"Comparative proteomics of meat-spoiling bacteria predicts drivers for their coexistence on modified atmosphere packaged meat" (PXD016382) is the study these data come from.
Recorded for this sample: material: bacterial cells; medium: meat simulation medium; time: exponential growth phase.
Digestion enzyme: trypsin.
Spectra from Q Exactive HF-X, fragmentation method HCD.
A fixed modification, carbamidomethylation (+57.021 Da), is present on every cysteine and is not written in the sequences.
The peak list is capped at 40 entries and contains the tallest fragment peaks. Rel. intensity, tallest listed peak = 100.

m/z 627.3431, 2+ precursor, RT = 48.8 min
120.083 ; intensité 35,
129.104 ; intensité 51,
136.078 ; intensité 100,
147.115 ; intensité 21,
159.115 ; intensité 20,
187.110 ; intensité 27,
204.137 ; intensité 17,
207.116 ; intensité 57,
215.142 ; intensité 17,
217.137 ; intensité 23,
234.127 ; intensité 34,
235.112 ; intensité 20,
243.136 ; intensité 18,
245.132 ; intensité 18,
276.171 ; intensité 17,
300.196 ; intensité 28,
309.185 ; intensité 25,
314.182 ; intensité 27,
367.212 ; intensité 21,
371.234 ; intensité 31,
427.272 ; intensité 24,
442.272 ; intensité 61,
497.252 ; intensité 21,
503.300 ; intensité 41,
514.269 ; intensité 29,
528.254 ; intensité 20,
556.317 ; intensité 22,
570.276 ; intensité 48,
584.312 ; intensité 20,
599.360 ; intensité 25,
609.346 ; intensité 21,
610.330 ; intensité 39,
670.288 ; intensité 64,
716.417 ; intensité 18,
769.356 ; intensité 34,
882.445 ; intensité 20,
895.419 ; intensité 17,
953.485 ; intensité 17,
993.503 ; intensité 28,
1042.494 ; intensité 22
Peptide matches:
- KFTDYLQPNK - 0.40
Fragment matches:
ion	m/z
y1	147.115
y5	599.360
b2	276.171
b8	993.503
b8++	497.252
immonium F	120.083
immonium Y	136.078